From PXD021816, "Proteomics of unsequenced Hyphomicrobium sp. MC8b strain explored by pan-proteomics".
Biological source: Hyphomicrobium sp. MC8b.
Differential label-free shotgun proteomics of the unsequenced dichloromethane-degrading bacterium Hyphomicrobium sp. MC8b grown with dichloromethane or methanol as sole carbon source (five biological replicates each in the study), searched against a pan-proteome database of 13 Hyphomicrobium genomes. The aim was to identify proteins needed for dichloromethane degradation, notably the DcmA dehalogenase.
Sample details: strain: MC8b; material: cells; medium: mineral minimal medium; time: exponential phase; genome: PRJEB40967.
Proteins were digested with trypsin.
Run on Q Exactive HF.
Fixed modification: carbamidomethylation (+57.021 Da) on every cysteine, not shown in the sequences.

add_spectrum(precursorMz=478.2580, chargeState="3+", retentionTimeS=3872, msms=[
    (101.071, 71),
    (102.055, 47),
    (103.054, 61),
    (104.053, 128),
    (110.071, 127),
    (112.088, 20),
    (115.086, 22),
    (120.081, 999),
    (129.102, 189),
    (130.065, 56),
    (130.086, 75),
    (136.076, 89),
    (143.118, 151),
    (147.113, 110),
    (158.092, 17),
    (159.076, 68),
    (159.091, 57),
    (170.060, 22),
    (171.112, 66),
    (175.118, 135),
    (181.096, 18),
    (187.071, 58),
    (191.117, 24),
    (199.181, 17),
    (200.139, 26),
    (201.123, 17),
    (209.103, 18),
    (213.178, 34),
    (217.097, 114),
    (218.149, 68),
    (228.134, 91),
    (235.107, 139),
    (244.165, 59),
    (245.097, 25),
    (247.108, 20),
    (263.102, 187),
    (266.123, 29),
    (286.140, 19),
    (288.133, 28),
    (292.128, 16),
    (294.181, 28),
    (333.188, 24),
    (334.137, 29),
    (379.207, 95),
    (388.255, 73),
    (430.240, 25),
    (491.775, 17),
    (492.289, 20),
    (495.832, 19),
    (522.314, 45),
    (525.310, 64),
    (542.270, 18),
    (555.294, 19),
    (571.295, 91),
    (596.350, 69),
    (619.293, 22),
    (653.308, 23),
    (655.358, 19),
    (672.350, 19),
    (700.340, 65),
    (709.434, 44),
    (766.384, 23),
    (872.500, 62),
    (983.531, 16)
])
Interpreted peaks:
- 147.11: y(1) +K
- 218.15: y(2) +A
- 388.26: y(4) +GI
- 525.31: y(5) +H
- 596.35: y(6) +A
- 709.43: y(7) +I
- 872.50: y(8) +Y
- 263.10: b(2) +FD
- 334.14: b(3) +A
- 129.10: y(1)-H2O
- 130.09: y(1)-NH3
- 200.14: y(2)-H2O
- 201.12: y(2)-NH3
- 983.53: y(9)-NH3
- 235.11: a(2)
- 143.12: int AV-CO
- 159.08: int DA-CO
- 171.11: int AV
- 187.07: int DA
- 209.10: int AH
- 228.13: int VQ
- 266.12: int AHG
- 286.14: int DAV
- 292.13: int QY
- 379.21: int IAHG
- 101.07: Imm-Q
- 110.07: Imm-H
- 120.08: Imm-F
- 136.08: Imm-Y
Putative IDs:
- FDAVQYIAHGIAK (prob. 0.99)
Chemical formula: C67H101N17O18; Calculated monoisotopic mass: 1431.7510 Da; Bond coverage: 9 of 12; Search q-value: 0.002; Observed mass: 1431.752 Da; Stretches of unproven order: F1-D2, V4-Q5, G10-I11